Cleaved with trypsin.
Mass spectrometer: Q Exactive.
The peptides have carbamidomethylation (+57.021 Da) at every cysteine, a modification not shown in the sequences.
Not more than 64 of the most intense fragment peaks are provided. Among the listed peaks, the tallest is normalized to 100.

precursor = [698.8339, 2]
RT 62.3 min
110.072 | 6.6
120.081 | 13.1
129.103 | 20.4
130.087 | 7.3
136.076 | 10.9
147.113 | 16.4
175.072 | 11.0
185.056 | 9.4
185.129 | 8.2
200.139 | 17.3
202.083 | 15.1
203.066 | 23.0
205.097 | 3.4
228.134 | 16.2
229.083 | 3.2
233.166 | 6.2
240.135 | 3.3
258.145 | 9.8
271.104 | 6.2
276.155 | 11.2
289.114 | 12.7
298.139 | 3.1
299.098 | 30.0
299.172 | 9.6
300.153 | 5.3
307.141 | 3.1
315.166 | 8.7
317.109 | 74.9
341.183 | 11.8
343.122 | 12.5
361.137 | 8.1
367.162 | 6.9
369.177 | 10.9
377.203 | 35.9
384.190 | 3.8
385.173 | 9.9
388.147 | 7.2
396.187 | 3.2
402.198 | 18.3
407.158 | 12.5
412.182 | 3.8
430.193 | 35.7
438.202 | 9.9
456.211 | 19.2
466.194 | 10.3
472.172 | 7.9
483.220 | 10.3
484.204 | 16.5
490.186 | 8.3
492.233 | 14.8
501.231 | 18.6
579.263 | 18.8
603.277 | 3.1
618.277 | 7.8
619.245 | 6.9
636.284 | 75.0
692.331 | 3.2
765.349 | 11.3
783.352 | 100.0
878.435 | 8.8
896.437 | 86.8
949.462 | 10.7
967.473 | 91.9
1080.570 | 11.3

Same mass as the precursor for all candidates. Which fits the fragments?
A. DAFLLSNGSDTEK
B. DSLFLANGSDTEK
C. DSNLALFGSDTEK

C: DSNLALFGSDTEK. A count of matched b and y ions gives 6 for A, 7 for B and 13 for C.

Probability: 99%
Marked peaks: 120.081 imm. F | 129.103 y1-H2O | 130.087 y1-NH3 | 147.113 y1 | 175.072 a2 | 185.056 b2-H2O | 185.129 internal LA | 200.139 internal NL-CO | 202.083 internal SN | 203.066 b2 | 205.097 internal FG | 228.134 internal NL | 258.145 y2-H2O | 276.155 y2 | 289.114 a3 | 299.098 b3-H2O | 299.172 internal NLA | 315.166 internal SNL | 317.109 b3 | 361.137 internal GSDT | 377.203 y3 | 402.198 a4 | 407.158 internal FGSD | 412.182 b4-H2O | 430.193 b4 | 483.220 b5-H2O | 484.204 b5-NH3 | 492.233 y4 | 501.231 b5 | 579.263 y5 | 618.277 y6-H2O | 636.284 y6 | 765.349 y7-H2O | 783.352 y7 | 896.437 y8 | 949.462 y9-H2O | 967.473 y9